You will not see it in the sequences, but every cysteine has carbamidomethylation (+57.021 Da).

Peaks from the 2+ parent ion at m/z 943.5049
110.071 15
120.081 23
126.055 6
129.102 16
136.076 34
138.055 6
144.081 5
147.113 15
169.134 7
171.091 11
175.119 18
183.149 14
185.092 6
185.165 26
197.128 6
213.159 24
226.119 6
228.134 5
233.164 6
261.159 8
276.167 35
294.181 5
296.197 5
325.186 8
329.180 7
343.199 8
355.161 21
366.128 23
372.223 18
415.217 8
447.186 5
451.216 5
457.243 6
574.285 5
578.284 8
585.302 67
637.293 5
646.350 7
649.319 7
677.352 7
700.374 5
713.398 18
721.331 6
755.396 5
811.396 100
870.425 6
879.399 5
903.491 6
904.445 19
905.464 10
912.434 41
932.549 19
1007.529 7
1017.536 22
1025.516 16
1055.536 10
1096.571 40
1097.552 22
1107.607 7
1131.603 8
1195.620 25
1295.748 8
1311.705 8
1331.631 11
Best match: IVYSDLVALTPEQYFK [high]
PTMs: none; Chemical formula: C90H136N18O26; Monoisotopic mass: 1884.9873 Da; Precursor mass error: +4.2 ppm; Explained intensity: 54%; Backbone bonds with an ion: 11 of 15; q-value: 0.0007; From protein: Calcium-binding mitochondrial carrier protein Aralar1 isoform X1 (LOC408967, A0A7M7IRS6); Protein's organism: Apis mellifera; Observed mass: 1884.995 Da
Annotated peaks: 811.396 is y6; 585.302 is y4; 912.434 is y7; 1096.571 is y9; 136.076 is imm Y; 185.165 is a2; 1195.620 is y10; 213.159 is b2; 120.081 is imm F; 366.128 is int(YSD); 355.161 is int(PEQ); 1025.516 is y8; 129.102 is y1-H2O; 147.113 is y1; 415.217 is int(SDLV); 578.284 is b5; 646.350 is y11-NH3(2+); 1007.529 is y8-H2O; 457.243 is y3; 294.181 is y2

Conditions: Organism: Apis mellifera. Proteins were subjected to digestion with trypsin. Measurements were performed with Q Exactive as the instrument.